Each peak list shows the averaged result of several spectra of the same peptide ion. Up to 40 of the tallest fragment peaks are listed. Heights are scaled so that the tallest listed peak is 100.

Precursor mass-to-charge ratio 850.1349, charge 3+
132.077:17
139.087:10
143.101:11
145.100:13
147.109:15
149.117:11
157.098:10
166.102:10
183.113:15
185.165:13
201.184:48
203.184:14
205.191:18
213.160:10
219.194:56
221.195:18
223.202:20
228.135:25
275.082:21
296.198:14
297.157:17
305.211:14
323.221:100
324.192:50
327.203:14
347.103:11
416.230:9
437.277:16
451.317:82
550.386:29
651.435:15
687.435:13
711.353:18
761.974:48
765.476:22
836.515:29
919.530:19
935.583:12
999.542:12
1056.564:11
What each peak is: 451.32 -> y1 +K(+304.21); 550.39 -> y2 +V; 651.44 -> y3 +T; 765.48 -> y4 +N; 836.52 -> y5 +A; 935.58 -> y6 +V; 327.20 -> internal VLN; 347.10 -> internal C(+57.02)GE; 305.21 -> cleaved tag
Best match: (+304.21)-Q(-17.03)IVLNC(+57.02)GEEPSVVANTVK(+304.21) - 0.90
Modifications: an iTRAQ 8-plex tag on the N-terminus, cyclisation to pyroglutamate on Q1, carbamidomethylation on C6 and an iTRAQ 8-plex tag on K18; Elemental formula: C97[13C]14H186N28[15N]2O35S; Bonds covered: 6 of 17; Protein match: Chaperonin GroEL (groEL, P0A6F5); Species: Escherichia coli; Stretches of unproven order: Q1-V12

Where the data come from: Sample organism: Escherichia coli. Frag. method: HCD.